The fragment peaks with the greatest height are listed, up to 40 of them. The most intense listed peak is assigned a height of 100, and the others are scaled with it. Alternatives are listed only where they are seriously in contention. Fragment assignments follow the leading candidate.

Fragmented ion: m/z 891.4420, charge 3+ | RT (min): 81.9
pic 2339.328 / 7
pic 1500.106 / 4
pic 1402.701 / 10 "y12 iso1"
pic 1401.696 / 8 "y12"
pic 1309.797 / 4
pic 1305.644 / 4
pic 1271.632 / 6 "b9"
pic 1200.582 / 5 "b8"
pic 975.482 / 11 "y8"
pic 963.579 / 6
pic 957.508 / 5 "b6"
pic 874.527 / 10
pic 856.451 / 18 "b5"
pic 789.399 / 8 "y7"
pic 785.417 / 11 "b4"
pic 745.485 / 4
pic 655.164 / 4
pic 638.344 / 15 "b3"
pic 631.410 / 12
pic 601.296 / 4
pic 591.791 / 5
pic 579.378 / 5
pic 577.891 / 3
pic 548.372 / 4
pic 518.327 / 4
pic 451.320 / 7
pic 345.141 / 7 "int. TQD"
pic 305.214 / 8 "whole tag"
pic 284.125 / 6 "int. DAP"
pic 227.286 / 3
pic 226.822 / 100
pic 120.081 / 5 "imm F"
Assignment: (+304.21)-FADFATQDAPTEVWGTHFTAR
Match probability: 90%
PTMs: a TMTpro tag on the N-terminus; Molecular formula: C116[13C]7H175N29[15N]2O36; Calculated mass: 2671.2992 Da; Mass error: +1.9 ppm; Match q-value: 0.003; Residues whose order the peaks leave open: F1-D3, Q7-D8, P10-V13, G15-R21

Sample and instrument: The proteins underwent trypsin digestion. Measured on Orbitrap Fusion Lumos.